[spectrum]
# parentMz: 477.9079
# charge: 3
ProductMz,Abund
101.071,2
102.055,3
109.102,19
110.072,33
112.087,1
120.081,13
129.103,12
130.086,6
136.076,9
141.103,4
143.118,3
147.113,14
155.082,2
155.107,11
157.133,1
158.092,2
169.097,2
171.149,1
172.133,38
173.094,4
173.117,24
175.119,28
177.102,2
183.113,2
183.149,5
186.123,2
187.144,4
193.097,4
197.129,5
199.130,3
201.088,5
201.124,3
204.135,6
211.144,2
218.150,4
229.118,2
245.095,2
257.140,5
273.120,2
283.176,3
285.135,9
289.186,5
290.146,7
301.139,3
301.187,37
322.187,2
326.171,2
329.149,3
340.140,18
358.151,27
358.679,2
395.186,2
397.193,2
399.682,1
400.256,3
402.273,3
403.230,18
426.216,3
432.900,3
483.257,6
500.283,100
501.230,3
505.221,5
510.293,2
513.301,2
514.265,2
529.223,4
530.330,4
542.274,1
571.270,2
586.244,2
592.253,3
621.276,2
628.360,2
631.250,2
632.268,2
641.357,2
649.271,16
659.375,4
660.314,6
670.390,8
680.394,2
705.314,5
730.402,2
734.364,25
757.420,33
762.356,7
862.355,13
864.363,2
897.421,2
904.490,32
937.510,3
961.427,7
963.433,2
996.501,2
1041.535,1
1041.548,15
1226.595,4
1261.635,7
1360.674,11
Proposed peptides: {"APM[Oxidation]FHGFEVVPGK": "secure, 99%"}
Elemental formula: C67H98N16O17S
Calculated monoisotopic mass: 1430.7017 Da
Precursor mass error: +0.1 ppm
Explained intensity: 24%
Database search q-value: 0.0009
From protein: Nucleolar RNA-binding protein, putative (Tb08.12O16.300, Q57YF7)
Stretches of unproven order: M3-G6, F7-V9
Explained peaks: 301.187 [y3], 110.072 [immonium H], 757.420 [y7-H2O], 147.113 [y1], 120.081 [immonium F], 129.103 [y1-H2O], 1360.674 [y12], 130.086 [y1-NH3], 204.135 [y2], 141.103 [a2], 529.223 [PM[Oxidation]FH internal], 400.256 [y4], 102.055 [immonium E], 329.149 [b6++], 283.176 [y3-H2O], 586.244 [PM[Oxidation]FHG internal], 169.097 [b2], 186.123 [y2-H2O]

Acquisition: The biological material was derived from Trypanosoma brucei. The peptides result from digestion with trypsin. Analysis was carried out on Q Exactive. These are deconvoluted peaks, so an ion of higher charge, the precursor included, can appear at its 1+ m/z.